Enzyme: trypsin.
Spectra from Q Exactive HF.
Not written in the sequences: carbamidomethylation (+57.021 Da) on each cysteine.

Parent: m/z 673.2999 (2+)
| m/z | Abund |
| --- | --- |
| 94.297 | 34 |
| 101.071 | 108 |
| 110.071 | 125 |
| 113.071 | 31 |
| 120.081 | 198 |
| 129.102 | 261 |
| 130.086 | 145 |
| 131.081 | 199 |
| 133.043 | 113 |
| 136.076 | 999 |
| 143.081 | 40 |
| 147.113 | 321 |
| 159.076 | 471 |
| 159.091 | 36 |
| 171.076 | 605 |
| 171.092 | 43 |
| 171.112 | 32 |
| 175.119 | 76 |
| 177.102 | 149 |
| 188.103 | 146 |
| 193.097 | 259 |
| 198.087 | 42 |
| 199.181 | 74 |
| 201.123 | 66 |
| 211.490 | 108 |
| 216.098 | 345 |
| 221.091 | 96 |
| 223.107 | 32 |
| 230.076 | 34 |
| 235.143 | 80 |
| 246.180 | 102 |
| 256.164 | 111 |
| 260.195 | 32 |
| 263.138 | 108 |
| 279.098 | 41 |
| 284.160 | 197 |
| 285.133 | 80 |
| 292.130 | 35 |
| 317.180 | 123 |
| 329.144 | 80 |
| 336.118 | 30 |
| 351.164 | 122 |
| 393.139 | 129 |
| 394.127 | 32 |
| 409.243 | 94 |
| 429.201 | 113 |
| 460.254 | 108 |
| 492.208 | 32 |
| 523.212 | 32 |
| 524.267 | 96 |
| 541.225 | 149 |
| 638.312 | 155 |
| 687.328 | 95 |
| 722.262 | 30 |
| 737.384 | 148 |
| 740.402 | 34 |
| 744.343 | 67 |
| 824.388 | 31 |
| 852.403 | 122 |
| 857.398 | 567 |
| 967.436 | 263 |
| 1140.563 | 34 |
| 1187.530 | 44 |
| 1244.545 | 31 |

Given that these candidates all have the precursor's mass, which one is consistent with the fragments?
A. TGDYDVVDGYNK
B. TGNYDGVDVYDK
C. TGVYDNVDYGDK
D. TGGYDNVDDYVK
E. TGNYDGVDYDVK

D
Compare the matched b and y ions: 4 for A, 5 for B, 4 for C, 10 for D and 6 for E.

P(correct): 99%
Peak annotations:
y1-18: 129.102
y1-17: 130.086
a2: 131.081
imm(Y): 136.076
y1: 147.113
b2: 159.076
a3: 188.103
b3-18: 198.087
b3: 216.098
y2: 246.180
int(DNV): 329.144
int(GYD): 336.118
int(YDN): 393.139
int(DDY): 394.127
y3: 409.243
int(YDNV): 492.208
y4: 524.267
y7: 852.403
y8: 967.436
y10: 1187.530
y11: 1244.545